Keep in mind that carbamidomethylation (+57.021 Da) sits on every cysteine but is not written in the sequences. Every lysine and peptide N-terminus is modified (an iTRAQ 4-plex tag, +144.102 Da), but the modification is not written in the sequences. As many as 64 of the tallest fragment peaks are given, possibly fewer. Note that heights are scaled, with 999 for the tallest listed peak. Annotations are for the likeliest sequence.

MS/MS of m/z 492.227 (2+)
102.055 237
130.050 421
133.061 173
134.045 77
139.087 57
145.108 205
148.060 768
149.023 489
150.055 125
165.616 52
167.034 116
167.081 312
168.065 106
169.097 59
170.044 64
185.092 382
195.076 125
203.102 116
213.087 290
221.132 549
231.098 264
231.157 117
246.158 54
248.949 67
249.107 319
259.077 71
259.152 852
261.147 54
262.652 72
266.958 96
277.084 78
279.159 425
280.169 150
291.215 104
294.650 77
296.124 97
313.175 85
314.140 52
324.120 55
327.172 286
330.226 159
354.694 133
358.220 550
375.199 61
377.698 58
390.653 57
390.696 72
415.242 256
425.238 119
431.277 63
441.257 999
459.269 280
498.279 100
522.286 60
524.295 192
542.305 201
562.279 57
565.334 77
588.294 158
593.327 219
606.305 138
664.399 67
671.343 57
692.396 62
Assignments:
- 148.060: y1 +E
- 249.107: y2 +T
- 259.152: b1 +N
- 358.220: b2 +V
- 459.269: b3 +T
- 606.305: b4 +M[+15.9949]
- 130.050: y1-H2O
- 231.098: y2-H2O
- 441.257: b3-H2O
- 542.305: b4-CH4SO
- 588.294: b4-H2O
- 671.343: b5-CH4SO
- 231.157: a1
- 330.226: a2
- 431.277: a3
- 259.077: int. M[+15.9949]E-H2O
- 277.084: int. M[+15.9949]E
- 102.055: E immonium
- 145.108: whole tag
Proposed sequence: NVTM[+15.9949]ETE
How sure: 99%
Calculated monoisotopic mass: 982.4399 Da | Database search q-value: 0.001 | Protein: Signal recognition particle 9 kDa protein (SRP9, P49458) | Protein positions: 80-86 | Observed mass: 982.439 Da | Residues whose order the peaks leave open: none

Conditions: The sample comes from Homo sapiens. The sample: strain: HCT116; material: cells; health: colorectal cancer; itraq mix: metastatic clone (116, 117) vs non-metastatic parent clone (114, 115). enzyme=trypsin. Instrument | LTQ Orbitrap Velos.